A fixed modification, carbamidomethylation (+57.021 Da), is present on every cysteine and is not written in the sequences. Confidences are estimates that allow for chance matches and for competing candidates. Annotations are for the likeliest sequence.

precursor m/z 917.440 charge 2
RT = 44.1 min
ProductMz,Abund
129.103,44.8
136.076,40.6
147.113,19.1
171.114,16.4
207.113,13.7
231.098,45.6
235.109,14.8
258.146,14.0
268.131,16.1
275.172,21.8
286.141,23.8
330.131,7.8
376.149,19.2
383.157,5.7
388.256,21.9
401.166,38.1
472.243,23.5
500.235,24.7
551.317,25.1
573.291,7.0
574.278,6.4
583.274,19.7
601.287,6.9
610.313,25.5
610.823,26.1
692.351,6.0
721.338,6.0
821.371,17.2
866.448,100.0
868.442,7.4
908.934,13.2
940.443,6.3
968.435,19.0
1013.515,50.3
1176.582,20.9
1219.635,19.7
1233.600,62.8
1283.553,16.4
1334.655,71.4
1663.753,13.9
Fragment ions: {"y1": 147.113, "y2": 275.172, "y3": 388.256, "y4": 551.317, "y7": 866.448, "y8": 1013.515, "y9": 1176.582, "y10": 1233.600, "y11": 1334.655, "y14": 1663.753, "b1": 171.114, "b2": 286.141, "b3": 401.166, "b4": 500.235, "b5": 601.287, "b7": 821.371, "b8": 968.435, "b11": 1283.553, "y1-18": 129.103, "b2-18": 268.131, "b3-18": 383.157, "b5-18": 583.274, "a2": 258.146, "a4": 472.243, "a5": 573.291, "a8": 940.443, "precursor-17^2+": 908.934, "int(DDV)": 330.131, "imm Y": 136.076}
Proposed peptides:
* [Acetyl]-KDDVTGYFPSMYLQK, high, 99%
Observed mass: 1832.865 Da
Stretches of unproven order: P9-M11

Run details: The sample was obtained from Homo sapiens. Protease: trypsin. Spectra were acquired by HCD fragmentation.